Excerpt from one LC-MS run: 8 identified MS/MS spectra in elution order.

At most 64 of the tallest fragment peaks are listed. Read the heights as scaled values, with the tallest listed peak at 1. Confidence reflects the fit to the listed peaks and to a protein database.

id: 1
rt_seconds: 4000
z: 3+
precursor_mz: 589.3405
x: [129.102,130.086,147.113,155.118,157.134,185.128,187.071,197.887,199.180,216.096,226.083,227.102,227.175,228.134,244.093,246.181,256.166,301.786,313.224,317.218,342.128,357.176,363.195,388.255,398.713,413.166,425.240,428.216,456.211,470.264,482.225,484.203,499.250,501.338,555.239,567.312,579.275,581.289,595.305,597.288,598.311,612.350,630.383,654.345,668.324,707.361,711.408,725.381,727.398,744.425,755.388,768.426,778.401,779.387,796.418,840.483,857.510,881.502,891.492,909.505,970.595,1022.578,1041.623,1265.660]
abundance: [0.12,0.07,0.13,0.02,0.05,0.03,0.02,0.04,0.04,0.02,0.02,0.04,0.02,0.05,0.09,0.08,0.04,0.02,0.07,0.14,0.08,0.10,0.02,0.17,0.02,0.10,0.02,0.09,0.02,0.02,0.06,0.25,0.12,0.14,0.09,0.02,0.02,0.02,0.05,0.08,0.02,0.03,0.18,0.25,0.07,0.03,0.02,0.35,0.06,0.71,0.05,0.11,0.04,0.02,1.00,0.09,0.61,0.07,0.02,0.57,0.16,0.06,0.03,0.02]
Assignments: y1-H2O+ 129.102; y1-NH3+ 130.086; y1+ 147.113; internal-IA-CO 157.134; internal-IA 185.128; internal-DA 187.071; internal-IL-CO 199.180; internal-NE-CO 216.096; internal-NE-H2O 226.083; internal-PE 227.102; internal-IL 227.175; internal-LN 228.134; internal-NE 244.093; y2+ 246.181; internal-AAI 256.166; b3+ 313.224; y3+ 317.218; internal-PED 342.128; internal-LNE 357.176; b7++ 363.195; y4+ 388.255; b8++ 398.713; internal-APED 413.166; internal-NELA 428.216; internal-PEDAA 484.203; y5+ 501.338; internal-PEDAAI 597.288; y6+ 630.383; b6+ 654.345; b7+ 725.381; y14++ 727.398; y7+ 744.425; a8+ 768.426; b8-H2O+ 778.401; b8-NH3+ 779.387; b8+ 796.418; y8-NH3+ 840.483; y8+ 857.510; b9-H2O+ 891.492; b9+ 909.505; y9+ 970.595; b10+ 1022.578; y10+ 1041.623; b12+ 1265.660
Call: KIAPEDAAILNELAAVK
Assignment confidence: secure, 99%
Intensity explained: 89%
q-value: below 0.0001

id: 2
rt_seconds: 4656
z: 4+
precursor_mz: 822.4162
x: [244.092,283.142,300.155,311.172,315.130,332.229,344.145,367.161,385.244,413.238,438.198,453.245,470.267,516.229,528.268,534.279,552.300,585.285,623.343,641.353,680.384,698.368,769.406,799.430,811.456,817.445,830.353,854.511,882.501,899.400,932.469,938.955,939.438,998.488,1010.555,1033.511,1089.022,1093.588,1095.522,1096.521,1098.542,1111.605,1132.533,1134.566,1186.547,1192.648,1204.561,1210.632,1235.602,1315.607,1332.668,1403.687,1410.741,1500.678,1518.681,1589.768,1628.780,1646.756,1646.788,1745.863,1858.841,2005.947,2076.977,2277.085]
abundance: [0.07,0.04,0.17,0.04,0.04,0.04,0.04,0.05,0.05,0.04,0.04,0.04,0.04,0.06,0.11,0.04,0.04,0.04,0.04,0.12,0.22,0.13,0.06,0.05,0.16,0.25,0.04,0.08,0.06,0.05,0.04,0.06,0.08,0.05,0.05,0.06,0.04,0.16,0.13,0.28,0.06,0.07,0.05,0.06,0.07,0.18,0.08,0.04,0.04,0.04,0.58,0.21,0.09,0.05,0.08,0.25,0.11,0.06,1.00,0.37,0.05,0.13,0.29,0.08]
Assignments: internal-GGE 244.092; b3+ 300.155; internal-GGEA 315.130; y3+ 332.229; internal-DID 344.145; a4+ 385.244; b4+ 413.238; internal-PTTTD 516.229; b5+ 528.268; internal-PNHGK 534.279; b6-H2O+ 623.343; b6+ 641.353; y6+ 680.384; b7+ 698.368; b8+ 811.456; y7+ 817.445; b9+ 882.501; y8+ 932.469; y18++ 938.955; b10+ 1010.555; y9+ 1033.511; b11-H2O+ 1093.588; b11+ 1111.605; y10+ 1134.566; b12-H2O+ 1192.648; y11+ 1235.602; y12+ 1332.668; y13+ 1403.687; b14+ 1410.741; y15+ 1589.768; y16-H2O+ 1628.780; y16+ 1646.788; y17+ 1745.863; y19+ 2005.947; y20+ 2076.977; y22+ 2277.085
Call: LADIDLGLAQTVAEMVGGEAPTTTDHPNHGKK
Assignment confidence: secure, 99%
Intensity explained: 76%
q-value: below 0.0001

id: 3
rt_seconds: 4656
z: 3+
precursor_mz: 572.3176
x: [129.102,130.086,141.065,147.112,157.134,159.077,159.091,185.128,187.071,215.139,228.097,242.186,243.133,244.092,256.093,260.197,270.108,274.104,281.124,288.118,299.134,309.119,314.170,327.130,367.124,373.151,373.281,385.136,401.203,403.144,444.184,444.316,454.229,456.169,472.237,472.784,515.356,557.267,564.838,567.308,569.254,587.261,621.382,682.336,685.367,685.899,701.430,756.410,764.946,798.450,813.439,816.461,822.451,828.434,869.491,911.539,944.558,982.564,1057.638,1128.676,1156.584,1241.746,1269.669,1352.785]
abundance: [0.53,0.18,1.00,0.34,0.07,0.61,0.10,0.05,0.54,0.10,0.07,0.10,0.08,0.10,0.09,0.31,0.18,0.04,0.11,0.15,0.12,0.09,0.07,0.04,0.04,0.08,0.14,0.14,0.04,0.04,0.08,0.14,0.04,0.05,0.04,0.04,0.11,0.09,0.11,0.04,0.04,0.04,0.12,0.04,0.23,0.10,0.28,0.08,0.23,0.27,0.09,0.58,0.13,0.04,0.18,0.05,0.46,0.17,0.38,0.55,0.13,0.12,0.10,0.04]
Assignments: y1-H2O+ 129.102; y1-NH3+ 130.086; y1+ 147.112; internal-IA-CO 157.134; a2+ 159.077; Imm-W 159.091; internal-IA 185.128; b2+ 187.071; internal-EI-CO 215.139; y2-H2O+ 242.186; internal-EI 243.133; b3+ 244.092; internal-DGT-H2O 256.093; y2+ 260.197; internal-GTE-H2O 270.108; internal-DGT 274.104; internal-GTE 288.118; internal-EIA 314.170; b4-H2O+ 327.130; internal-DWA 373.151; y3+ 373.281; internal-GTEI 401.203; internal-DGTE 403.144; internal-DWAA 444.184; y4+ 444.316; b5-H2O+ 456.169; y8++ 472.784; y5+ 515.356; y10++ 564.838; b6-H2O+ 569.254; b6+ 587.261; y11++ 621.382; y12++ 685.899; y6+ 701.430; y14++ 764.946; y7-H2O+ 798.450; y15-H2O++ 813.439; y7+ 816.461; y15++ 822.451; y8+ 944.558; y9+ 1057.638; y10+ 1128.676; y11+ 1241.746; y12-H2O+ 1352.785
Call: ADGTEIALKDWAALIK
Assignment confidence: secure, 99%
Intensity explained: 74%
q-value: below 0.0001

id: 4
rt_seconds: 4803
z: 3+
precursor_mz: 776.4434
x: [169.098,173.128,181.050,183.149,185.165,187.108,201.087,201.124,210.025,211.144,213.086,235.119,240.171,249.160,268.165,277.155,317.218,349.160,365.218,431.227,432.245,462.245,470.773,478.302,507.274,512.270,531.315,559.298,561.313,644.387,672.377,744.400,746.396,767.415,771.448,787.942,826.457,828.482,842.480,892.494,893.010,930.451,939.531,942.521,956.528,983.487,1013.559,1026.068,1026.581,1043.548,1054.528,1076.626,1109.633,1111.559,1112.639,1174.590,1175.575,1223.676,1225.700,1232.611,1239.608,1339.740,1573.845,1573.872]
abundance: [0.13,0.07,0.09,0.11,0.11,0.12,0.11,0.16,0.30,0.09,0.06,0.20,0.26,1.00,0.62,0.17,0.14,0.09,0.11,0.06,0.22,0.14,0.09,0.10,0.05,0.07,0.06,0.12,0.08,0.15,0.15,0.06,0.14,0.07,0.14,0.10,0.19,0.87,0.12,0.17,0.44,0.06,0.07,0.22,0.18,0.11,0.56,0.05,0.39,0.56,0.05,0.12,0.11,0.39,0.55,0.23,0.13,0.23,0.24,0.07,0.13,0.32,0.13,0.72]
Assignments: internal-SL-CO 173.128; internal-LP-CO 183.149; internal-SL 201.124; internal-LP 211.144; internal-PH 235.119; a2+ 249.160; internal-LPG 268.165; b2+ 277.155; y3+ 317.218; internal-PHN 349.160; internal-PGIP 365.218; b4+ 431.227; y4+ 432.245; internal-LPHN 462.245; internal-PGIPL 478.302; internal-PSLVD 512.270; y5+ 531.315; internal-PLPHN 559.298; internal-PHNIV 561.313; y6+ 644.387; internal-PLPHNI 672.377; y8+ 828.482; b16++ 842.480; y17++ 892.494; b18-H2O++ 939.531; y9+ 942.521; y10+ 1013.559; y20++ 1026.068; y11+ 1112.639; y12+ 1225.700; y13+ 1339.740; y15+ 1573.872
Call: YLPGIPLPHNIVANPSLVDAVK
Assignment confidence: secure, 99%
Intensity explained: 59%
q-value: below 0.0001

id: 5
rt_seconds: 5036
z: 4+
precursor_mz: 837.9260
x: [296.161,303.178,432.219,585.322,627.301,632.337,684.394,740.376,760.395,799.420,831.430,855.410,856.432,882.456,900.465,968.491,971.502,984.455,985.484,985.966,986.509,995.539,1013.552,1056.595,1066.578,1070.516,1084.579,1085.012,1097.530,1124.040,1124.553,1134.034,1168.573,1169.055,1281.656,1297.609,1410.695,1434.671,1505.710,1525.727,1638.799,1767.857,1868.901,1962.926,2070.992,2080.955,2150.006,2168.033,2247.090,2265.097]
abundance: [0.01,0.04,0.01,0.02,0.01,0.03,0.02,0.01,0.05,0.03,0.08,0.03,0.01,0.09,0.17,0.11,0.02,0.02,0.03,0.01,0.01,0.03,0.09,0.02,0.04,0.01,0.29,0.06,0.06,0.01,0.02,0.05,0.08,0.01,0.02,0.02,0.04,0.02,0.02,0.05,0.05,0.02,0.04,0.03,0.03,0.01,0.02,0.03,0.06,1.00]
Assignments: internal-PPT 296.161; y2+ 303.178; y3+ 432.219; b5+ 585.322; internal-PPTTTE 627.301; y5+ 632.337; b6+ 684.394; y6+ 760.395; b7+ 799.420; y7+ 831.430; b8-H2O+ 882.456; b8+ 900.465; y8+ 968.491; y17++ 985.484; b9-H2O+ 995.539; b9+ 1013.552; a10+ 1056.595; b10-H2O+ 1066.578; b10+ 1084.579; y9+ 1097.530; y20-H2O++ 1124.040; y20-NH3++ 1124.553; y10+ 1168.573; y11+ 1281.656; y12+ 1410.695; y13+ 1525.727; y14+ 1638.799; y15+ 1767.857; y16+ 1868.901; y18+ 2070.992; y19+ 2168.033; y20-H2O+ 2247.090; y20+ 2265.097
Call: KLDLDVDTLAPPTTTEIDELAEHAQSLEQR
Assignment confidence: secure, 99%
Intensity explained: 88%
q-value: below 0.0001

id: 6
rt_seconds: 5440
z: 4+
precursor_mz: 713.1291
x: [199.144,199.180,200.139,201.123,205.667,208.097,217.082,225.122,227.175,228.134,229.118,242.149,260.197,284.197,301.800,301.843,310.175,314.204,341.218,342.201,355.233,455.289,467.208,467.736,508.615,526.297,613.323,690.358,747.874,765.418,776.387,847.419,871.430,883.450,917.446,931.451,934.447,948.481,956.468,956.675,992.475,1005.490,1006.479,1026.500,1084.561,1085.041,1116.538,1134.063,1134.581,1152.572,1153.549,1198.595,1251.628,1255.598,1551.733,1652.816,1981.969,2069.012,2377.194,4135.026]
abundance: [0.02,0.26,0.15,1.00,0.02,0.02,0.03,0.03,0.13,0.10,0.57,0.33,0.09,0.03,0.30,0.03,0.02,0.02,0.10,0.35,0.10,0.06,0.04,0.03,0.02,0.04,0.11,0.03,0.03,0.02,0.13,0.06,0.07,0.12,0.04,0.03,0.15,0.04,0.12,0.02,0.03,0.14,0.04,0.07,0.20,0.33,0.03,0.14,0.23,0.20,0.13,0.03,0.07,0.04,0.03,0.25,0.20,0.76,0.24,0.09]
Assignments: internal-VV 199.144; internal-II-CO 199.180; internal-QV-CO 200.139; a2+ 201.123; internal-SE 217.082; internal-II 227.175; internal-QV 228.134; b2+ 229.118; internal-LQ 242.149; y2+ 260.197; a3+ 314.204; internal-LQV 341.218; b3+ 342.201; internal-ILQ 355.233; b4+ 455.289; y8++ 467.736; y4+ 526.297; y5+ 613.323; y12++ 690.358; y13++ 747.874; y6+ 776.387; y7+ 847.419; y16++ 883.450; y8-NH3+ 917.446; y8+ 934.447; y9+ 1005.490; y19-NH3++ 1026.500; y20++ 1084.561; y21++ 1134.063; y10+ 1152.572; y11+ 1251.628; y15+ 1652.816; y18+ 1981.969; y19+ 2069.012; y22-H2O+ 2377.194
Call: DIILQVVSSEITGDKVFASAYSHELK
Assignment confidence: secure, 99%
Intensity explained: 78%
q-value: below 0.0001

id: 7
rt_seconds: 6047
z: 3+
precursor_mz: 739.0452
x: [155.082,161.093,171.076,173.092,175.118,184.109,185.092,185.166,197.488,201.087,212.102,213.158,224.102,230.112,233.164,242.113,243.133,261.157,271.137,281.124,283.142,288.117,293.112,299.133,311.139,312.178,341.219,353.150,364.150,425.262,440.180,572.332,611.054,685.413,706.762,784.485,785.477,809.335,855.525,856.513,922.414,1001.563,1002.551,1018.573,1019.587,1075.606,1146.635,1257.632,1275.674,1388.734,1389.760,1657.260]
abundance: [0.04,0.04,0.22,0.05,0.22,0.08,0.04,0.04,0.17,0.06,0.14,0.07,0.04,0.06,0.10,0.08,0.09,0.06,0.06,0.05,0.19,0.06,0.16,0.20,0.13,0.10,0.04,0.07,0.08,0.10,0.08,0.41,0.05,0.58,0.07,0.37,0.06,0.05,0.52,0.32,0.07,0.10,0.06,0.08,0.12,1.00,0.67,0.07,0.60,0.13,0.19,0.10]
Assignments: internal-AT-H2O 155.082; internal-AT 173.092; y1+ 175.118; internal-VL-CO 185.166; internal-AE 201.087; b3-H2O+ 212.102; internal-VL 213.158; b3+ 230.112; internal-FL-CO 233.164; internal-LE 243.133; internal-FL 261.157; internal-YF-CO 283.142; internal-SAE 288.117; internal-EY 293.112; b4-H2O+ 299.133; internal-YF 311.139; y2+ 312.178; internal-AEY 364.150; y3+ 425.262; internal-EYF 440.180; y4+ 572.332; y5+ 685.413; y6+ 784.485; b8-H2O+ 809.335; y7+ 855.525; b9-H2O+ 922.414; y8-NH3+ 1001.563; y8+ 1018.573; y9+ 1075.606; y10+ 1146.635; y11+ 1275.674
Call: GATSAEYFLEAGYAVLFLHR
Assignment confidence: secure, 99%
Intensity explained: 76%
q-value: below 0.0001

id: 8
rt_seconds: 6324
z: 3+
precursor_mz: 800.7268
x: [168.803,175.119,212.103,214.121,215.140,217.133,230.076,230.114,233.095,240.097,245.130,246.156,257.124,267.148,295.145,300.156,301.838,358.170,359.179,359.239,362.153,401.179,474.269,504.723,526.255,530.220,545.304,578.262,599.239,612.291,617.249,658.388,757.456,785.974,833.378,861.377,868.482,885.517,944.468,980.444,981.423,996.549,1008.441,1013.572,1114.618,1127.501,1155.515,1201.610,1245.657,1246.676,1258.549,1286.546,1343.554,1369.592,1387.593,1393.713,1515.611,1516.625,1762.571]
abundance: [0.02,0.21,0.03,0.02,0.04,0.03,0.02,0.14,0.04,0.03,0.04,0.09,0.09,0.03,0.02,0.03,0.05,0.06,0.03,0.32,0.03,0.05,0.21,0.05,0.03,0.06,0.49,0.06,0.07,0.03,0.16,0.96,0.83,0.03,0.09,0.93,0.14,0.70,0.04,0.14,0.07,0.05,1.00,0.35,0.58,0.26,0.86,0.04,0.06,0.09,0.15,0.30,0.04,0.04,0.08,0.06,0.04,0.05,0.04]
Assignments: y1+ 175.119; internal-TQ-H2O 212.103; internal-PF-CO 217.133; internal-TQ 230.114; internal-MT 233.095; internal-PF 245.130; y2+ 246.156; internal-QQ 257.124; internal-FF-CO 267.148; internal-FF 295.145; internal-LAD 300.156; internal-TQQ 358.170; y3+ 359.239; b3+ 401.179; y4+ 474.269; b8++ 504.723; b4+ 530.220; y5+ 545.304; b9++ 578.262; b5-H2O+ 599.239; b5+ 617.249; y6+ 658.388; y7+ 757.456; a7+ 833.378; b7+ 861.377; y8-NH3+ 868.482; y8+ 885.517; a8+ 980.444; y9-NH3+ 996.549; b8+ 1008.441; y9+ 1013.572; y10+ 1114.618; b9+ 1155.515; y11+ 1245.657; a10+ 1258.549; b10+ 1286.546; b11-H2O+ 1369.592; b11+ 1387.593
Call: REDESPFFFMTQQVLADIAR
Assignment confidence: secure, 99%
Intensity explained: 90%
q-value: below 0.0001

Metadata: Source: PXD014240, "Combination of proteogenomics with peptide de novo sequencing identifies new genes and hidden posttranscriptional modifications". The sample under study is from Sordaria macrospora. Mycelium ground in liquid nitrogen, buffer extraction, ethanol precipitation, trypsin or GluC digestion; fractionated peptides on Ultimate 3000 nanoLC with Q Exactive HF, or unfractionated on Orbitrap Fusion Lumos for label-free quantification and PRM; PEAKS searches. Sample conditions: strain: R19027 (wild type); genotype: wild type; genome: PRJNA391581; material: mycelium; time: 7 days; medium: BMM liquid medium; method: trypsin digestion, pH 8. For digestion, trypsin was used.